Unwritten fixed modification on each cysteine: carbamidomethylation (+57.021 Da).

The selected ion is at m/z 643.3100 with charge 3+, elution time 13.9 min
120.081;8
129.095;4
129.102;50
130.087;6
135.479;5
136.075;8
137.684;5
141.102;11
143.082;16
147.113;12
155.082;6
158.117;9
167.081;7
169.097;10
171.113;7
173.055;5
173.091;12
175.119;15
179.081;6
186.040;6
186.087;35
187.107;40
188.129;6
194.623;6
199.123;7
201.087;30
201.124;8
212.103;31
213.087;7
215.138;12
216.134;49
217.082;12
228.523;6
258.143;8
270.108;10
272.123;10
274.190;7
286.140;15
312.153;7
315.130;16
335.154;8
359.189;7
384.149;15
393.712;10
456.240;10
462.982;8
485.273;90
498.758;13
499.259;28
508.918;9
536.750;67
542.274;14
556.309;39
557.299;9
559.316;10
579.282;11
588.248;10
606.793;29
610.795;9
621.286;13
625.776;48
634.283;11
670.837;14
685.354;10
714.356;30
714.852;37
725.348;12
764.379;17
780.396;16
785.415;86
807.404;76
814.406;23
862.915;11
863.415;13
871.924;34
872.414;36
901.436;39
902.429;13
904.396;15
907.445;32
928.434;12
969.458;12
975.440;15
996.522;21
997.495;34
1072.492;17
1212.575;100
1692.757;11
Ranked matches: {"[+43.0058]-AAESVSKPDVSEEAPGPSK": 0.99}
PTMs: carbamylation on the N-terminus
Monoisotopic mass: 1926.9171 Da
Bond coverage: 12 of 18
Protein's organism: Homo sapiens
Neutral mass: 1926.908 Da
Annotation:
* 1212.575 = y12+
* 485.273 = y5+
* 807.404 = y16++
* 129.102 = y1-H2O+
* 216.134 = y2-H2O+
* 556.309 = y6+
* 901.436 = y9+
* 714.852 = y14++ isotope
* 186.087 = b2+
* 871.924 = y17++
* 907.445 = y18++
* 714.356 = y14++
* 606.793 = y12++
* 315.130 = b3+
* 384.149 = b4-H2O+
* 670.837 = y13++
* 863.415 = y17-NH3++
* 928.434 = b9+
* 147.113 = y1+
* 862.915 = y17-H2O++
* 685.354 = y7+
* 312.153 = int(PDV)
* 130.087 = y1-NH3+

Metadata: Source organism: Homo sapiens. Sample conditions: run type: fraction series; strain: HEK293; material: cells; fraction: 04. Enzymatic digestion was performed using trypsin. Tandem mass spectra were obtained by HCD.